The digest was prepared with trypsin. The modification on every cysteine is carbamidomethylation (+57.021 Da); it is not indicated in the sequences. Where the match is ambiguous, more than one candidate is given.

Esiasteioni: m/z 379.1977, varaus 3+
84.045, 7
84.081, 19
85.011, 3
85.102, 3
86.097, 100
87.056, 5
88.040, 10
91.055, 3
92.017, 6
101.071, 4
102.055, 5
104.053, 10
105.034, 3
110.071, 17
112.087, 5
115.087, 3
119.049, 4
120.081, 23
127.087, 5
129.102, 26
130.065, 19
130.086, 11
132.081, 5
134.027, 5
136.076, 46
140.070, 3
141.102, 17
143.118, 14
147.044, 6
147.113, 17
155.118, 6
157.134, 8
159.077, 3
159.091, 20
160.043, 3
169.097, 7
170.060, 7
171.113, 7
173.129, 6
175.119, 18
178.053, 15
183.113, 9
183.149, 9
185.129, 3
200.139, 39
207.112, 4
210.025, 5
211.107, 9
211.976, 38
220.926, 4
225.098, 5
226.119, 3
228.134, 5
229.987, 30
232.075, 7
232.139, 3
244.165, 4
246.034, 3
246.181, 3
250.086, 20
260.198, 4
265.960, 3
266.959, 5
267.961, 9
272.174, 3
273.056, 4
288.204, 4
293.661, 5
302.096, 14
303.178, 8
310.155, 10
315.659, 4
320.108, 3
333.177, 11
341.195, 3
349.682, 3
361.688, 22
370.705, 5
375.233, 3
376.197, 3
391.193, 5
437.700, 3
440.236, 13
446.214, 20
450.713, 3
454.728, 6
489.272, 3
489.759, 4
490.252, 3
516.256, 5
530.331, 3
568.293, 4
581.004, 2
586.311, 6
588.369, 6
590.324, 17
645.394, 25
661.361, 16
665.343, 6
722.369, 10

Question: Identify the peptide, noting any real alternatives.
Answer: NLWGPQHQR
Estimated probability: 99%

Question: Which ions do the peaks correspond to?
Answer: 84.045 [Q-NH3 immonium], 86.097 [L/I immonium], 87.056 [a1], 101.071 [Q immonium], 110.071 [H immonium], 112.087 [R-NH3 immonium], 159.091 [W immonium], 175.119 [y1], 200.139 [a2], 211.107 [b2-NH3], 228.134 [b2], 303.178 [y2], 333.177 [y5++], 361.688 [y6++], 440.236 [y3], 446.214 [y7-NH3++], 454.728 [y7++], 568.293 [b5], 665.343 [y5], 722.369 [y6]

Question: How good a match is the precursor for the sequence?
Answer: Since the calculated m/z is 379.1967, the error works out to +2.6 ppm.

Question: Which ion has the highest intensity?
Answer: m/z 86.097 is identified as L/I immonium, representing the immonium ion of leucine or isoleucine.

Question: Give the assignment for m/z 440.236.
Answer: m/z 440.236, ion y3, the last 3 residues (HQR), charge 1+.

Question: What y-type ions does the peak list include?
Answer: y1, y2, y3, y5, y6 and y7.